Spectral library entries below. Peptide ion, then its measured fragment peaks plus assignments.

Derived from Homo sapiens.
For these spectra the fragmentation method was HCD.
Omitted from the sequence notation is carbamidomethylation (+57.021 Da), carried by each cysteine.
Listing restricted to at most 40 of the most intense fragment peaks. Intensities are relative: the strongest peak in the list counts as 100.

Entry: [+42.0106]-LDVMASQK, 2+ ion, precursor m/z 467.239
120.08, 6
128.11, 67 <a1>
129.10, 10 <y1-H2O>
147.11, 9 <y1>
156.10, 52 <b1>
159.08, 5 <int AS>
175.12, 4
187.11, 30 <int DV-CO>
203.08, 5 <int MA>
215.10, 10 <int DV>
216.10, 6 <int SQ>
257.16, 7 <y2-H2O>
258.14, 13 <y2-NH3>
271.13, 39 <b2>
272.16, 8
275.17, 11 <y2>
332.97, 5
342.20, 17 <a3>
346.14, 7 <int DVM>
362.20, 36 <y3>
364.94, 33
370.20, 22 <b3>
376.71, 6
385.00, 6
415.23, 8 <y4-H2O>
417.18, 6 <int DVMA>
422.93, 24
432.26, 18
433.24, 46 <y4>
454.98, 8
498.34, 8
547.29, 28
564.28, 100 <y5>
566.28, 6
660.37, 35
663.35, 33 <y6>
752.42, 6
760.36, 5 <y7-H2O>
761.36, 6 <y7-NH3>
778.38, 73 <y7>
Confidence: 99%

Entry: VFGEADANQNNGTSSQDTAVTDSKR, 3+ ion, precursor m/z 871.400
120.08, 62 <immonium F>
175.12, 15 <y1>
187.07, 12 <int GE>
219.15, 100 <a2>
247.14, 43 <b2>
258.11, 13 <int GEA>
304.17, 18 <b3>
334.14, 13 <int FGE>
390.25, 26 <y3>
405.17, 11
433.21, 9 <b4>
505.27, 9 <y4>
509.99, 9
606.32, 39 <y5>
705.39, 24 <y6>
726.85, 10 <y14++>
776.43, 16 <y7>
783.87, 9 <y15++>
832.38, 9 <y16-NH3++>
838.37, 8 <y24+++>
840.89, 14 <y16++>
841.40, 19 <y16++ isotope>
877.47, 28 <y8>
896.41, 11 <y17-NH3++>
904.92, 12 <y17++>
961.95, 23 <y18++>
992.50, 23 <y9>
997.46, 34 <y19++>
1046.47, 14
1054.98, 28 <y20++>
1081.99, 12 <y21-NH3++>
1090.49, 30 <y21++>
1120.58, 8
1155.02, 9 <y22++>
1175.02, 21 <y23-NH3++>
1183.53, 85 <y23++>
1207.60, 13 <y11>
1257.56, 13
1294.62, 16 <y12>
1452.70, 9 <y14>
Confidence: 99%